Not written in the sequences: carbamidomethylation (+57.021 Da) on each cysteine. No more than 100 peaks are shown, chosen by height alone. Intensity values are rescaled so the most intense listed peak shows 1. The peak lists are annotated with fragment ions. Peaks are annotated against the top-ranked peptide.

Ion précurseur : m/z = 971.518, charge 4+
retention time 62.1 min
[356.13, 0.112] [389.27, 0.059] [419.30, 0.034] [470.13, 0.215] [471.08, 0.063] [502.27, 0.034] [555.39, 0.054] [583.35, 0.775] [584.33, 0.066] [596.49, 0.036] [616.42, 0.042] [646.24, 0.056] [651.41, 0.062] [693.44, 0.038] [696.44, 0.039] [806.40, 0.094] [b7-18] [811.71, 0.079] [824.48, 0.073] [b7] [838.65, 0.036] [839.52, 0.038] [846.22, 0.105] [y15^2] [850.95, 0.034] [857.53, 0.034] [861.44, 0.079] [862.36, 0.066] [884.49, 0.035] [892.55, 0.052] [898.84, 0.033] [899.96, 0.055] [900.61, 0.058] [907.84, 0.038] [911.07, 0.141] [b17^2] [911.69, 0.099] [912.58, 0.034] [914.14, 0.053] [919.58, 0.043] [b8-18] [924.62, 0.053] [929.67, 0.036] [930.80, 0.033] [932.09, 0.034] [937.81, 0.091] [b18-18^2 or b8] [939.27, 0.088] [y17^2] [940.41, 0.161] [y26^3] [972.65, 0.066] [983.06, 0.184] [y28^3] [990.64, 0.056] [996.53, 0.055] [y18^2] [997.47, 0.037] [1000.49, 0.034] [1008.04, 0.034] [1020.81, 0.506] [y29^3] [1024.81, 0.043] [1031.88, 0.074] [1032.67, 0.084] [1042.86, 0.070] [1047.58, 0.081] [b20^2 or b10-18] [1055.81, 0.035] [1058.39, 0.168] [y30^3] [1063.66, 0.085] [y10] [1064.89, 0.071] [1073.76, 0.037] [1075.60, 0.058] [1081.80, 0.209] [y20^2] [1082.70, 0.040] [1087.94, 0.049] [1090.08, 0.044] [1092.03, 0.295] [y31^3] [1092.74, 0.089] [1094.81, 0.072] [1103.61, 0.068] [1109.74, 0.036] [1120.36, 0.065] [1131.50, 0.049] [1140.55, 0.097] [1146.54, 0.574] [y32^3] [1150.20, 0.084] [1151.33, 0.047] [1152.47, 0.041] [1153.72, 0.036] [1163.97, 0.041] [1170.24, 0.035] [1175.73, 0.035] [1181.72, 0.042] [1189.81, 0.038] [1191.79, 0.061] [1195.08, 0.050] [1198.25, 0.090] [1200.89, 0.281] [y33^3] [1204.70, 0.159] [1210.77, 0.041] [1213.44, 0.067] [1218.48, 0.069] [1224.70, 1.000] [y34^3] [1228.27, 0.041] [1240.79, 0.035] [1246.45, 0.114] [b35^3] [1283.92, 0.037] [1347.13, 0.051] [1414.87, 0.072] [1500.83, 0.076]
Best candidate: LVAYYTLIGASGQREVVADSVWVDVKDSCVGSLVVK (0.90)
PTMs: only the fixed ones
Chemical formula: C174H280N44O54S
Monoisotopic mass: 3882.0237 Da
Bonds covered: 15 of 35
From protein: Complement C3 (C3, P01024)
Protein positions: 531-566
Species: Homo sapiens
Residues whose order the peaks leave open: L1-V2, G9-A10, S11-V16, S20-V21, W22-K26, D27-V35

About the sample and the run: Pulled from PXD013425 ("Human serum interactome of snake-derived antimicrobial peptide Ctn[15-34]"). The sample derives from Homo sapiens. Protein digestion was performed with trypsin. Measured on LTQ Orbitrap Velos (CID). Low-resolution MS/MS; allow 0.5 m/z on fragment masses.